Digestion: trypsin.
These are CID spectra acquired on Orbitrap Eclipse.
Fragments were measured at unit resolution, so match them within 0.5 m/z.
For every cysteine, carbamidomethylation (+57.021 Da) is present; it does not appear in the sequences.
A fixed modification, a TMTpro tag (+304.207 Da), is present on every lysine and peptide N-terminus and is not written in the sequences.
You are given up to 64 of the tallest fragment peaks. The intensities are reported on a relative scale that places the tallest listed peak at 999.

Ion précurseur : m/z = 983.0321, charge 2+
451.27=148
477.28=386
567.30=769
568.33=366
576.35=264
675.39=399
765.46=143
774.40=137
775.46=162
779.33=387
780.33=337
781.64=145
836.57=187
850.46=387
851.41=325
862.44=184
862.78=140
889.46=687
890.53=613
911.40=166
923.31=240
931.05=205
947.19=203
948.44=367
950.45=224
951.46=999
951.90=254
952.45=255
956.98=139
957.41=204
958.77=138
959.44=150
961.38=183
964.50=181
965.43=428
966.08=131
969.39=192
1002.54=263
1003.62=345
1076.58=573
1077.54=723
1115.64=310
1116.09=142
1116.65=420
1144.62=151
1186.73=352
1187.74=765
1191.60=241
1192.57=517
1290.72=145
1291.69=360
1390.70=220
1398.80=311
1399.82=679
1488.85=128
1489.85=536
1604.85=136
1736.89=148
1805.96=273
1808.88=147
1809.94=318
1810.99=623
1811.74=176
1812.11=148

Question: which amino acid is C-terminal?
R = arginine.

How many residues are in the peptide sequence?
A total of 16 residues.

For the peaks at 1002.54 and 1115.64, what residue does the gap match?
The observed gap, 113.10, agrees with the residue mass of leucine or isoleucine (L/I), 113.08.

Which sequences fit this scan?
GDVVVDLLAPDGTAYR
Posterior probability: 0.99

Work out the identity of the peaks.
567.30 [y5] | 779.33 [y7 +PD] | 850.46 [y8 +A] | 1076.58 [y10 +LL] | 1191.60 [y11 +D] | 1290.72 [y12 +V] | 1488.85 [y14 +VV] | 477.28 [b2 +GD] | 576.35 [b3 +V] | 675.39 [b4 +V] | 774.40 [b5 +V] | 889.46 [b6 +D] | 1002.54 [b7 +L] | 1115.64 [b8 +L] | 1186.73 [b9 +A] | 1398.80 [b11 +PD] | 568.33 [y5 13C]

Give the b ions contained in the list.
b2, b3, b4, b5, b6, b7, b8, b9 and b11.

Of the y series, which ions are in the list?
y5, y7, y8, y10, y11, y12 and y14.

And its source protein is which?
Aminopeptidase Y (Arg, Lys, Leu preference) (KY5_6276c, A0A291QII5), residues 375 to 390.